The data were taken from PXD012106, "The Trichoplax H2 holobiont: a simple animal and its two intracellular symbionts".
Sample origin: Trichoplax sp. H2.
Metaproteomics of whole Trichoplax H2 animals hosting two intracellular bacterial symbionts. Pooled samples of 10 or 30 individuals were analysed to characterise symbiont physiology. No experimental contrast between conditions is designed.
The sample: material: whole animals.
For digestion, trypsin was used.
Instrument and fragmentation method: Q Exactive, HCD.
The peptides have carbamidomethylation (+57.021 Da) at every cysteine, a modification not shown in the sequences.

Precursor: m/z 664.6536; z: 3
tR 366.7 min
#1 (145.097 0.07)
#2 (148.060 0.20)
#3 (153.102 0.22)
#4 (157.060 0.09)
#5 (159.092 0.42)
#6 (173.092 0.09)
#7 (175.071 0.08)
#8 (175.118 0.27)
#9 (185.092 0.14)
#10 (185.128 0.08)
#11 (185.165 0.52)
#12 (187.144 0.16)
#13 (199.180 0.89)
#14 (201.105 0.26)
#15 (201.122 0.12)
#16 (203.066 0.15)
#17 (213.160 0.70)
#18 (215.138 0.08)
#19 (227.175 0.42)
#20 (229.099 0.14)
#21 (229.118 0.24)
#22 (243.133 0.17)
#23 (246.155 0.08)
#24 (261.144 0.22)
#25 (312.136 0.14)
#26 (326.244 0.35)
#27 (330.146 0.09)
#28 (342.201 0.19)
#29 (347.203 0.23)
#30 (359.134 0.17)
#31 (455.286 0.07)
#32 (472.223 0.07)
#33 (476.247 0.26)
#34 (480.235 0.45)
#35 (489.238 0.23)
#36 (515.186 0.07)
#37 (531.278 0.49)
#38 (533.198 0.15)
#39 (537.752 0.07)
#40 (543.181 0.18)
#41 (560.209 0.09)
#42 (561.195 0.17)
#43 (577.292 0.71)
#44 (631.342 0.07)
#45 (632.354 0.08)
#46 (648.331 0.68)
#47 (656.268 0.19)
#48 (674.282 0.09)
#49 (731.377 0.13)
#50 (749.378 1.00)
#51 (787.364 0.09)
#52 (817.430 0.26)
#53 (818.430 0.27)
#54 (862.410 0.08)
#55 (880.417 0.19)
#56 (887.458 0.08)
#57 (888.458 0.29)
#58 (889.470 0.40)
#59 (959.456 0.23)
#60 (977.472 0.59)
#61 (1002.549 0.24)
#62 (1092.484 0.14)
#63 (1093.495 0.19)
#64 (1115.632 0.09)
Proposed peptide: SDN[Deamidated]GWIIIDPMTATETAR (95%)
Mods: deamidation on N3
Formula: C85H134N22O31S
Theoretical neutral mass: 1990.9306 Da
Intensity explained: 63%
Cleavages seen: 13 of 17
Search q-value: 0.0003
Neutral mass: 1990.939 Da
Ions assigned: {"internal TA-CO": 145.097, "imm(W)": 159.092, "internal TA": 173.092, "a2": 175.071, "y1": 175.118, "internal II-CO": 199.180, "internal PM-CO": 201.105, "internal ID-CO": 201.122, "b2": 203.066, "internal II": 227.175, "internal PM": 229.099, "internal ID": 229.118, "y2": 246.155, "internal PMT-H2O": 312.136, "internal PMT": 330.146, "internal IID": 342.201, "y3": 347.203, "internal N[Deamidated]GW": 359.134, "internal IIID": 455.286, "y4": 476.247, "y9-H2O++": 480.235, "y9++": 489.238, "a5": 533.198, "y10-H2O++": 537.752, "b5-H2O": 543.181, "b5": 561.195, "y5": 577.292, "y6": 648.331, "b6-H2O": 656.268, "b6": 674.282, "y7-H2O": 731.377, "y7": 749.378, "b7": 787.364, "y8-H2O": 862.410, "y8": 880.417, "y9-H2O": 959.456, "y9": 977.472}